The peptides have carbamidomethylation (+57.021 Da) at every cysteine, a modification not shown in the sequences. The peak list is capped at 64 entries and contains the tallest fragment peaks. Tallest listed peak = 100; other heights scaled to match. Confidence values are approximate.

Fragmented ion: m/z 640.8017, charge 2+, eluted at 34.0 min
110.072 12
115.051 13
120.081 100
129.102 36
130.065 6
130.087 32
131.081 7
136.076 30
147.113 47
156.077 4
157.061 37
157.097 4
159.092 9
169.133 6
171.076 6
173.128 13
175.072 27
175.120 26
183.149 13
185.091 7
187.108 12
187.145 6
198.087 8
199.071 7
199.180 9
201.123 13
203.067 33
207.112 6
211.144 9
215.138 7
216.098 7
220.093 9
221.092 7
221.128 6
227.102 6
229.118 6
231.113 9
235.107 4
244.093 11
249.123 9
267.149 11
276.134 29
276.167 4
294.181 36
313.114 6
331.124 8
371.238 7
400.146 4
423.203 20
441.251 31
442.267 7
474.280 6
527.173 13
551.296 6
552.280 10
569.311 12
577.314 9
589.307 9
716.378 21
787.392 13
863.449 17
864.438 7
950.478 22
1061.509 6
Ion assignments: 147.11 = y1, 294.18 = y2, 441.25 = y3, 569.31 = y4, 716.38 = y5, 863.45 = y6, 950.48 = y7, 203.07 = b2, 331.12 = b3, 129.10 = y1-H2O, 130.09 = y1-NH3, 551.30 = y4-H2O, 552.28 = y4-NH3, 1061.51 = y8-NH3, 313.11 = b3-H2O, 400.15 = b4-H2O, 175.07 = a2, 198.09 = int(QS-H2O), 207.11 = int(SF-CO), 216.10 = int(QS), 235.11 = int(SF), 244.09 = int(DQ), 276.13 = int(FQ), 423.20 = int(FFQ), 120.08 = F immonium
Peptide: SDQSFFQFFK (firm, 99%)
Modified residues: none; Chemical formula: C62H81N13O17; Calculated mass: 1279.5873 Da; Mass error: +1.2 ppm; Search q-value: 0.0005; Order not shown by the fragments: S1-D2

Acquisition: Protein cleavage by trypsin. Source instrument: Q Exactive.